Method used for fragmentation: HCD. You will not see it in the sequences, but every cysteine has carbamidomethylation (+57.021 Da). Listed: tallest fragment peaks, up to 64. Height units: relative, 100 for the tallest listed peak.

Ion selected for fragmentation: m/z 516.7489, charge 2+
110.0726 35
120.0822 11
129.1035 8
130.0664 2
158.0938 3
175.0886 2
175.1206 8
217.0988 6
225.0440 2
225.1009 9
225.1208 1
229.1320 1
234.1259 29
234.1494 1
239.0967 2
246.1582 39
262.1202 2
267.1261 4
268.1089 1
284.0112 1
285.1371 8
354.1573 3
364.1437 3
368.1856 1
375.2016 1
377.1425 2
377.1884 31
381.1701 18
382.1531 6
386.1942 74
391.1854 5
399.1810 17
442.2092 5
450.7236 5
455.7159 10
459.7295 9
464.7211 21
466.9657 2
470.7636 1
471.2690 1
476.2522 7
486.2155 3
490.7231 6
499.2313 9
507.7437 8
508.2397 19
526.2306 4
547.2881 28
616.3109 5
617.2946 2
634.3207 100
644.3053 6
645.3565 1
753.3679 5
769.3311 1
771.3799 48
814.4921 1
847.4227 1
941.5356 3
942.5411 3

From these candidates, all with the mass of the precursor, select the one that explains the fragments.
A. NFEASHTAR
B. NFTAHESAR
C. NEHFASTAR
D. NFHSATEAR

(D)
Series b and y, matched ions: 6 for A, 6 for B, 3 for C and 12 for D.

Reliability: almost certain, 99%
Identified fragments: 110.07 imm(H), 120.08 imm(F), 158.09 y(1)-NH3, 175.12 y(1), 225.10 HS internal, 229.13 y(2)-NH3, 234.13 a(2), 246.16 y(2), 262.12 b(2), 285.14 FH internal, 375.20 y(3), 377.19 y(7)-H2O^2, 381.17 b(3)-H2O, 382.15 b(3)-NH3, 386.19 y(7)^2, 399.18 b(3), 450.72 y(8)-H2O^2, 459.73 y(8)^2, 476.25 y(4), 486.22 b(4), 507.74 precursor-H2O^2, 508.24 precursor-NH3^2, 547.29 y(5), 616.31 y(6)-H2O, 617.29 y(6)-NH3, 634.32 y(6), 753.37 y(7)-H2O, 769.33 b(7)-H2O, 771.38 y(7)